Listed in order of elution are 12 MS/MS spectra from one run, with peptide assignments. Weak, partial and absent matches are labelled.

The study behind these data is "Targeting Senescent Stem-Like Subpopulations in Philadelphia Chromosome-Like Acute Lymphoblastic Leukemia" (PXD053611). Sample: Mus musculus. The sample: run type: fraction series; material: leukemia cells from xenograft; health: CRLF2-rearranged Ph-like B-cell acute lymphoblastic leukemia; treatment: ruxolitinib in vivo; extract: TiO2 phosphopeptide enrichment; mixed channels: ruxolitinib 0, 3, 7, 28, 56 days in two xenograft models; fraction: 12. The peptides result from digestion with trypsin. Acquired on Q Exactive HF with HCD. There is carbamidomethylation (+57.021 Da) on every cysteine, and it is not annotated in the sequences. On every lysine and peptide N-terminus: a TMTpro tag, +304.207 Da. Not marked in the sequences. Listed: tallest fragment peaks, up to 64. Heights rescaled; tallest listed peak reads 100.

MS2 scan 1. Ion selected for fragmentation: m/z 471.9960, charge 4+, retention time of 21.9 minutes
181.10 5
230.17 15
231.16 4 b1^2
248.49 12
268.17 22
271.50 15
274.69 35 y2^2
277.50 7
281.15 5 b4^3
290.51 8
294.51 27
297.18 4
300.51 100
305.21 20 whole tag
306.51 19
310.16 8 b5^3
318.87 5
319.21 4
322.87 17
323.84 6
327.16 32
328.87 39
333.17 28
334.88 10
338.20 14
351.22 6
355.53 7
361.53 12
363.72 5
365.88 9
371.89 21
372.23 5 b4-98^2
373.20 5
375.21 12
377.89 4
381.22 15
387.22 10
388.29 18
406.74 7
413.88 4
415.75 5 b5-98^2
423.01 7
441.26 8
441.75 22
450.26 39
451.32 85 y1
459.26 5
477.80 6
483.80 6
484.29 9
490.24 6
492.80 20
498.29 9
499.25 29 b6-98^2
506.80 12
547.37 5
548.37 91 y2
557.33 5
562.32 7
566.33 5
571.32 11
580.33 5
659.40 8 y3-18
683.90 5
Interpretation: RGS[+79.9663]RSS[+79.9663]IEPK
How sure: 60%
Competing matches: RGSRS[+79.9663]S[+79.9663]IEPK (20%); RGS[+79.9663]RS[+79.9663]SIEPK (20%)
The fragments leave the site open.

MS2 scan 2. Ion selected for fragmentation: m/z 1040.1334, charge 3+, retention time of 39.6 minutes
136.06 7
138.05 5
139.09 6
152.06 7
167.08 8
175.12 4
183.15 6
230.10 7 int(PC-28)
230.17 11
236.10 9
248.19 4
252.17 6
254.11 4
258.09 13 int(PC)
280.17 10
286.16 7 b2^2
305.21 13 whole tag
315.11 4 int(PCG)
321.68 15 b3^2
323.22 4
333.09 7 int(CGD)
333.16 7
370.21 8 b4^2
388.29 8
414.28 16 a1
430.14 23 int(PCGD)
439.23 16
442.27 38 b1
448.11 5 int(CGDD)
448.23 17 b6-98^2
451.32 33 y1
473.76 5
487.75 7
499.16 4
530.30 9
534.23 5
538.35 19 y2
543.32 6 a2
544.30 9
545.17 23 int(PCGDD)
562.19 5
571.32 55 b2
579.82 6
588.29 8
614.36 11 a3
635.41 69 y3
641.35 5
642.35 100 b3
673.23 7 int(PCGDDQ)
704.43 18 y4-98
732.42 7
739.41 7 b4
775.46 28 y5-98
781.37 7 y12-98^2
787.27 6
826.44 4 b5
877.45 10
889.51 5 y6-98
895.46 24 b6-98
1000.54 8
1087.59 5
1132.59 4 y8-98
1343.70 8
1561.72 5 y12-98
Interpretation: HEAPSS[+79.9663]PLAGQPCGDDQNAS[+79.9663]PSK
How sure: 98%
Competing matches: none close
Explained intensity: 73% | Bonds covered: 8 of 22 | Stretches of unproven order: S6-S20

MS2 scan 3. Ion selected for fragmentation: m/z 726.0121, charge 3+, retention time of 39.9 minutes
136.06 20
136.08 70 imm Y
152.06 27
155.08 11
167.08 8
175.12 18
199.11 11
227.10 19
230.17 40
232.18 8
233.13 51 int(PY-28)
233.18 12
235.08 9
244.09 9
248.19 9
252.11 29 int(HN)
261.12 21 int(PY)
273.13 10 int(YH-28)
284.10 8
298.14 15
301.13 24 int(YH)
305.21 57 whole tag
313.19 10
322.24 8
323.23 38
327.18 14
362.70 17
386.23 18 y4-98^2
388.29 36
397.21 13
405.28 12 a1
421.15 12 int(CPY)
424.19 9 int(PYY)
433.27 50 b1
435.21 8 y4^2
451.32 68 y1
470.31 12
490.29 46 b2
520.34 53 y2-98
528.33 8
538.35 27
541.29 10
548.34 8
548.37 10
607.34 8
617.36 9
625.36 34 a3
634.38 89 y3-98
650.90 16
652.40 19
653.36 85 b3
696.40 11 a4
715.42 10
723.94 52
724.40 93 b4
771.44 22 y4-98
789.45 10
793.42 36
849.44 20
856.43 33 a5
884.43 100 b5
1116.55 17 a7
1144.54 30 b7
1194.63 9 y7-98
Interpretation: QGYACPYYHNS[+79.9663]K
How sure: 99%
Competing matches: none close
Explained intensity: 63% | Bonds covered: 8 of 11 | Stretches of unproven order: P6-Y7, H9-S11

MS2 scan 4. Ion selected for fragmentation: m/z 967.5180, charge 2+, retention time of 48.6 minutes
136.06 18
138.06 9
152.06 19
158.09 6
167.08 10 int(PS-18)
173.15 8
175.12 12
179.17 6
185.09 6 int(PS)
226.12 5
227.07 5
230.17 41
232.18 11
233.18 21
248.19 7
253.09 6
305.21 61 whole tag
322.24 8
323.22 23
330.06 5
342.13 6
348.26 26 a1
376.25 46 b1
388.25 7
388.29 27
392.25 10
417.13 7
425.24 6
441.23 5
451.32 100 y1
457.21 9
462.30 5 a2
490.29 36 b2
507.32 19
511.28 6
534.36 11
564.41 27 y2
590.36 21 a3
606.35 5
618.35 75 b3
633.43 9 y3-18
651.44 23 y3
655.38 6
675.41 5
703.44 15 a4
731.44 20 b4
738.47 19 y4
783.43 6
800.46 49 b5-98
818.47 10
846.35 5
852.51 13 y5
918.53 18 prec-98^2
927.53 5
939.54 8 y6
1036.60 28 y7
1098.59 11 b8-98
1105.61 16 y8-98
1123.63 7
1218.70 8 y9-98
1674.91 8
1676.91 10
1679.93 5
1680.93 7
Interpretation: ANQIS[+79.9663]PSNSSLK
How sure: 99%
Competing matches: none close
Explained intensity: 62% | Bonds covered: 11 of 11 | Stretches of unproven order: none

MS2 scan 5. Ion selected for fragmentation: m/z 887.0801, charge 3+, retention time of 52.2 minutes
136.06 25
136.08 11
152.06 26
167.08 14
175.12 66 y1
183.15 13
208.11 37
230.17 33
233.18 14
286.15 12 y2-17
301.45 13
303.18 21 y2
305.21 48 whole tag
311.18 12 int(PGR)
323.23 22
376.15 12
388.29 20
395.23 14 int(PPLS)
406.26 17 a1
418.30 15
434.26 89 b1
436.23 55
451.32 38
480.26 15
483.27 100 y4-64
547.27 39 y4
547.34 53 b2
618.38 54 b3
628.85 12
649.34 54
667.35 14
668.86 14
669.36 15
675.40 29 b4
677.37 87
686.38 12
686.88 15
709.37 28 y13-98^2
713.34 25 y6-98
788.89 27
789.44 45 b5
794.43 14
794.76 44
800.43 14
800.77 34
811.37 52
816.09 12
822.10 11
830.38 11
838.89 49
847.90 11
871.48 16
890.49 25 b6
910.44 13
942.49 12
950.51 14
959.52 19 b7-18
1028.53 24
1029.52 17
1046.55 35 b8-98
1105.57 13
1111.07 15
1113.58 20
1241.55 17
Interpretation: ELAGNTSS[+79.9663]PPLSPGRPS[+79.9663]PM[+15.9949]QR
How sure: 50%
Competing matches: ELAGNTS[+79.9663]SPPLSPGRPS[+79.9663]PM[+15.9949]QR (40%); ELAGNTSSPPLS[+79.9663]PGRPS[+79.9663]PM[+15.9949]QR (5%)
The fragments leave the site open.

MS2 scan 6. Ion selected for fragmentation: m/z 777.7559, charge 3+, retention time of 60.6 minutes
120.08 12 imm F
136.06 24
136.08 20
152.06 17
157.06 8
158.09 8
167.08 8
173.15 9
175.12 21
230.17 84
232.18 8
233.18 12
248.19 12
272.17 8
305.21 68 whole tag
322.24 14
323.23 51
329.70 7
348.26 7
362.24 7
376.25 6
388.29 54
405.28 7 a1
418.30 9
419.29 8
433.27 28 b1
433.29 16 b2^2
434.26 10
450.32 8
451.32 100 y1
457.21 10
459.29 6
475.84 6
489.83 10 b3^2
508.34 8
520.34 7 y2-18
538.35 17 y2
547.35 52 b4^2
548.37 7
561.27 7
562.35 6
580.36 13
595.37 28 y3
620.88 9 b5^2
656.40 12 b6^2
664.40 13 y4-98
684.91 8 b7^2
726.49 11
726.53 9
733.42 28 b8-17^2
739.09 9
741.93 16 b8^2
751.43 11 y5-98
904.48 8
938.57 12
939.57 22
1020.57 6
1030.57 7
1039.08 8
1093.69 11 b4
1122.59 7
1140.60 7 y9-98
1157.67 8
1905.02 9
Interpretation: QKLDFAGNSS[+79.9663]GSK
How sure: 90%
Competing matches: QKLDFAGNS[+79.9663]SGSK (5%)
The fragments leave the site open.
Explained intensity: 44% | Bonds covered: 11 of 12 | Stretches of unproven order: S9-S10

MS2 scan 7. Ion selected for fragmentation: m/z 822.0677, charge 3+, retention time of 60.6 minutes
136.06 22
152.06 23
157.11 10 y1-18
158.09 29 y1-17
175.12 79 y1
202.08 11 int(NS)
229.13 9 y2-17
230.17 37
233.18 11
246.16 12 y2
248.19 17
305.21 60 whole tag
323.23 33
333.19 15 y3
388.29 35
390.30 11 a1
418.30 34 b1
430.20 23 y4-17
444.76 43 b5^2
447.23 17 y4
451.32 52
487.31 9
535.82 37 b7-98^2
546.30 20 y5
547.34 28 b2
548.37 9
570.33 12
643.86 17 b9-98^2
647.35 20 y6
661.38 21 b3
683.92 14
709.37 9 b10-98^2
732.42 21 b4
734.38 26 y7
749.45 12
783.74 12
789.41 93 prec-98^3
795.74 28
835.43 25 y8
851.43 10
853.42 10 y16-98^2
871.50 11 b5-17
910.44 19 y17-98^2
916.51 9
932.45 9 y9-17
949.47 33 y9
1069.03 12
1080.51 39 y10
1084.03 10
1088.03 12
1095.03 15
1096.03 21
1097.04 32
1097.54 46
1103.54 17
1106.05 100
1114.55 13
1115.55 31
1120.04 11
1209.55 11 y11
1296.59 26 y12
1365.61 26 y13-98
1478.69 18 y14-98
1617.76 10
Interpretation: LENARLS[+79.9663]SEMNTSTVNSAR
How sure: 99%
Competing matches: none close
Explained intensity: 56% | Bonds covered: 17 of 18 | Stretches of unproven order: L6-S7

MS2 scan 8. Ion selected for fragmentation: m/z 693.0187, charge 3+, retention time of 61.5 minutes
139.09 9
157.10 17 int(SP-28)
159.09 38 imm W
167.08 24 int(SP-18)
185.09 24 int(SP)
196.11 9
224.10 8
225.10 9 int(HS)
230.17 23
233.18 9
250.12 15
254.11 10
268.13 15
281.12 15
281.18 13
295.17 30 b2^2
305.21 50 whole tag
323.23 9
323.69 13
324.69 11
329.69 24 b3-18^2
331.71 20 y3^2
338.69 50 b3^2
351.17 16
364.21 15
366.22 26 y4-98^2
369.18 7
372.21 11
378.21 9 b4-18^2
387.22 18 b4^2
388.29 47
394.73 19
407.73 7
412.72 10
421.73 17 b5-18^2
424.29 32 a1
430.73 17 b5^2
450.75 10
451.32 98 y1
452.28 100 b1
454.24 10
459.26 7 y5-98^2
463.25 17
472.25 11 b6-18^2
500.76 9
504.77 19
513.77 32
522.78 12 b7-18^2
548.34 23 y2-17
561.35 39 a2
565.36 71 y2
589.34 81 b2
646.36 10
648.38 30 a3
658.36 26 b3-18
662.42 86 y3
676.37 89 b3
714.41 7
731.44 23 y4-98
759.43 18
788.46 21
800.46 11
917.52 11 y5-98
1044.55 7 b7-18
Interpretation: FHSPSTTWS[+79.9663]PNK
How sure: 90%
Competing matches: FHSPS[+79.9663]TTWSPNK (5%)
The fragments leave the site open.
Explained intensity: 71% | Bonds covered: 8 of 11 | Stretches of unproven order: T6-S9

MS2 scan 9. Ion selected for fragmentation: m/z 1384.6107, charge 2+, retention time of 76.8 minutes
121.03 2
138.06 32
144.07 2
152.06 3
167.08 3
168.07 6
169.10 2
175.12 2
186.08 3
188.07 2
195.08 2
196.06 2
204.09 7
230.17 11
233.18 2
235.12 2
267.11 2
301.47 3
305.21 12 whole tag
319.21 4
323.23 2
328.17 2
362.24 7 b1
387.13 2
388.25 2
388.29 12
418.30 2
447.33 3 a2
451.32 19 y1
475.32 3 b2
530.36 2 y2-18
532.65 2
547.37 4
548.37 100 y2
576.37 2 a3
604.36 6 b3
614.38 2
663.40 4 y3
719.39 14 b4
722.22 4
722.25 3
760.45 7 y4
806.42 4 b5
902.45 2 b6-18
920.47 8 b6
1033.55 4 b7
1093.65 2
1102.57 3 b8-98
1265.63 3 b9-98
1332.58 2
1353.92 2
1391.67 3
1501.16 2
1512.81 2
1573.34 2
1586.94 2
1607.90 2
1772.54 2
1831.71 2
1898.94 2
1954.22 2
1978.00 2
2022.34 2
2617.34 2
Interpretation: GLEDSNIS[+79.9663]YGS[+79.9663]YEEPDPK
How sure: 60%
Competing matches: GLEDSNIS[+79.9663]YGSY[+79.9663]EEPDPK (20%); GLEDSNISYGS[+79.9663]Y[+79.9663]EEPDPK (10%)
The fragments leave the site open.

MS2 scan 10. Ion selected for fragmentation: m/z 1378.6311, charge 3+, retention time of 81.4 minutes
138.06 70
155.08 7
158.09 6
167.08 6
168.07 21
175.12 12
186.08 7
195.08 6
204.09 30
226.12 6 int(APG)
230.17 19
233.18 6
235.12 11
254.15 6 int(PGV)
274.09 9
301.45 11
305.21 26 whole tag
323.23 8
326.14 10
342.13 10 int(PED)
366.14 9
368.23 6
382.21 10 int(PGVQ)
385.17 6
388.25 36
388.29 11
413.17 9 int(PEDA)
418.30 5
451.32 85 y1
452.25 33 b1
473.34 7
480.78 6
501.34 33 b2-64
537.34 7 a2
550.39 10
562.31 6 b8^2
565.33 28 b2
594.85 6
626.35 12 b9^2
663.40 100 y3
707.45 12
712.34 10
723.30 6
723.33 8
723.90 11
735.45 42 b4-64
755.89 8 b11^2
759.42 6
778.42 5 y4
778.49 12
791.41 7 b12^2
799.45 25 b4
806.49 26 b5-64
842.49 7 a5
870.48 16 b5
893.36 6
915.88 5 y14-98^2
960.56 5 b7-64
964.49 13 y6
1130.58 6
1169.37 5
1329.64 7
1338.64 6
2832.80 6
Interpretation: M[+15.9949]LPHAPGVQMQAIPEDAVHEDS[+79.9663]GDEDGEDPDK
How sure: 90%
Competing matches: none close
Explained intensity: 55% | Bonds covered: 12 of 31 | Stretches of unproven order: P3-H4, P6-V8, M10-Q11, I13-D26, G27-E28, P30-D31

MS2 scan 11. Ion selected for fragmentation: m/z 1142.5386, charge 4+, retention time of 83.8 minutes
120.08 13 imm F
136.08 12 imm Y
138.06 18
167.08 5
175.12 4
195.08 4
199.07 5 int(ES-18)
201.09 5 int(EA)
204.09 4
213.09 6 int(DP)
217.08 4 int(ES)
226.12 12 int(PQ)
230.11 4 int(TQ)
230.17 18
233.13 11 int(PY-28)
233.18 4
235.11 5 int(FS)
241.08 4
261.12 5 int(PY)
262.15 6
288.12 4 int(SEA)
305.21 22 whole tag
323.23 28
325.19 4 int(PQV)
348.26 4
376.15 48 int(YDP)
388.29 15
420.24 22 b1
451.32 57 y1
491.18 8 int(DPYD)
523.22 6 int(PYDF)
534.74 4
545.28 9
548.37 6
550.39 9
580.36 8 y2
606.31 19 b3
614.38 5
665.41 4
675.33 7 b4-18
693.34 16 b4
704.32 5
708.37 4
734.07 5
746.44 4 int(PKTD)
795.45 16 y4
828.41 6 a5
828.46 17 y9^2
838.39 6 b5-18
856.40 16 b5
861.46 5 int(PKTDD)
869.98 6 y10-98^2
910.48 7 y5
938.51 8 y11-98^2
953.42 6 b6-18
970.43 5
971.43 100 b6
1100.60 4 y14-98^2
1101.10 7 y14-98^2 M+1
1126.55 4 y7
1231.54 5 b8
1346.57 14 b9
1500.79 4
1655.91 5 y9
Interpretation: DGESYDPYDFSEAETQMPQVHT[+79.9663]PKTDDSQEK
How sure: 90%
Competing matches: none close
Explained intensity: 76% | Bonds covered: 13 of 30 | Stretches of unproven order: G2-E3, P7-Y8, F10-T22, P23-K24, T25-D26, S28-Q29

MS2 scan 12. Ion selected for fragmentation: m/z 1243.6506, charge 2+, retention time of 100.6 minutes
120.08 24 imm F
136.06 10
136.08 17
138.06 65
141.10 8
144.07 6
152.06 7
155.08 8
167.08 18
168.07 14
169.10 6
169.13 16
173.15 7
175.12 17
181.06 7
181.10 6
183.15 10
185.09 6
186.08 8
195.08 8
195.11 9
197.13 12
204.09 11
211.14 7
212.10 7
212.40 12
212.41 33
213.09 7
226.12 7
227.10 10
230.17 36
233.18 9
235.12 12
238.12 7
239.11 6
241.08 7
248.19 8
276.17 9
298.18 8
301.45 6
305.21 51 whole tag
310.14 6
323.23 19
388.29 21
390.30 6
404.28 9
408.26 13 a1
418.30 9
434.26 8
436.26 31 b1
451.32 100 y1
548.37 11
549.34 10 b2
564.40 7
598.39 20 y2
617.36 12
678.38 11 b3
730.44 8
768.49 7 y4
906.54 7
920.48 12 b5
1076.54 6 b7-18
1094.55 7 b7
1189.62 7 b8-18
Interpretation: MLENQSSLLS[+79.9663]GSSGIFK
How sure: 50%
Competing matches: MLENQSSLLSGSS[+79.9663]GIFK (15%); MLENQSSLLSGS[+79.9663]SGIFK (15%); MLENQS[+79.9663]SLLSGSSGIFK (10%)
The fragments leave the site open.